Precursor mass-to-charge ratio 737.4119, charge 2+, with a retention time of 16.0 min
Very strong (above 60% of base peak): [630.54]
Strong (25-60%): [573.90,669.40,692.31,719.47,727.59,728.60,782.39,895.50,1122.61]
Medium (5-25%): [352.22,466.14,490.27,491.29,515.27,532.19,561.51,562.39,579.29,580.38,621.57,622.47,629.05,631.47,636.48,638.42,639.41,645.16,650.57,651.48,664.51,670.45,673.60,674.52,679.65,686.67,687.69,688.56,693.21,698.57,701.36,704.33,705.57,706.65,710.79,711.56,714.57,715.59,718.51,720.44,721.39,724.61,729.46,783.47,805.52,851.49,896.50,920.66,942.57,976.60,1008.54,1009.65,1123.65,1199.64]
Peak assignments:
352.22: b3+
466.14: b4+
515.27: y5-NH3+
532.19: y5+
579.29: b5+
580.38: b5+ isotope
630.54: y11++
669.40: y6+
670.45: y6+ isotope
692.31: b6+
693.21: b6+ isotope
728.60: precursor-H2O++
782.39: y7+
783.47: y7+ isotope
805.52: b7+
895.50: y8+
896.50: y8+ isotope
942.57: b8+
1008.54: y9+
1009.65: y9+ isotope
1122.61: y10+
1123.65: y10+ isotope
1199.64: b10+
Assignment: TLHNLLLHQEGAK
Match probability: 99%
Other candidates: none
Elemental formula: C65H108N20O19 | Calculated monoisotopic mass: 1472.8100 Da | Error: -0.5 ppm | Intensity explained: 47% | Cleavages seen: 8 of 12 | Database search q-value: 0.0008 | From protein: Catenin beta-1 (CTNNB1, P35222) | Residues: 258-270 | Organism: Homo sapiens | Precursor neutral mass: 1472.809 Da | Cleavage: one end was not made by the enzyme | Order not shown by the fragments: T1-L2, Q9-E10, G11-K13

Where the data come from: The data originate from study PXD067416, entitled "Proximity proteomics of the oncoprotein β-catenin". Material from Homo sapiens was analysed. The sample: strain: HEK293T; material: cells, streptavidin pull-down of biotinylated proteins; genotype: BioID-CTNNB1 fusion, transient; treatment: biotin; dose: 50 µM biotin; time: 18 h biotin labelling; medium: DMEM with 10% fetal bovine serum. The proteins underwent trypsin digestion. Run on LTQ Orbitrap Velos, fragmented with CID. Low-resolution MS/MS; allow 0.5 m/z on fragment masses.